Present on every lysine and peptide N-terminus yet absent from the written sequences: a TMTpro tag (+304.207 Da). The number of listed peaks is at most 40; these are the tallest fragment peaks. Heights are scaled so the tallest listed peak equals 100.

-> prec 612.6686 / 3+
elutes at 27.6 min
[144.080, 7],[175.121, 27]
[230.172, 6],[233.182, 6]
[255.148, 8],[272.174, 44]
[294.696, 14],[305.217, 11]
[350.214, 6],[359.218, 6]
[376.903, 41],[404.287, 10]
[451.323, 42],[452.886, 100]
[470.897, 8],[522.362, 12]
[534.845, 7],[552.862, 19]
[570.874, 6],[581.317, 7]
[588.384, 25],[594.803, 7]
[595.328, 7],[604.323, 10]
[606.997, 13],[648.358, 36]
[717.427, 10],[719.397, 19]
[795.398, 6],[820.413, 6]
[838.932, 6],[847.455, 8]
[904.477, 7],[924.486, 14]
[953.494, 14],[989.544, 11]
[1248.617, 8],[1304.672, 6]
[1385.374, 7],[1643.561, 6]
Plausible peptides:
1. VEDAQGNTEHK 99%
Modified residues: only the fixed ones
Elemental formula: C65[13C]14H128N18[15N]4O27
Precursor error: +9.2 ppm
Share of listed intensity explained: 37%
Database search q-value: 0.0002
Observed mass: 1834.984 Da
Residues the ladder does not order: E2-D3, N7-T8
Peak identities: y2^2 294.696, cleaved tag 305.217, y3-H2O^2 350.214, y3^2 359.218, b1 404.287, y1 451.323, y2 588.384, p-NH3^3 606.997, b3 648.358, y3 717.427, b4 719.397, b5 847.455, b6 904.477, y6 989.544, b9 1248.617

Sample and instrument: The sample under study is from Mus musculus. Sample conditions: run type: fraction series; material: cerebellum; fraction: 42. Digestion protease: trypsin. These are HCD spectra acquired on Orbitrap Exploris 480.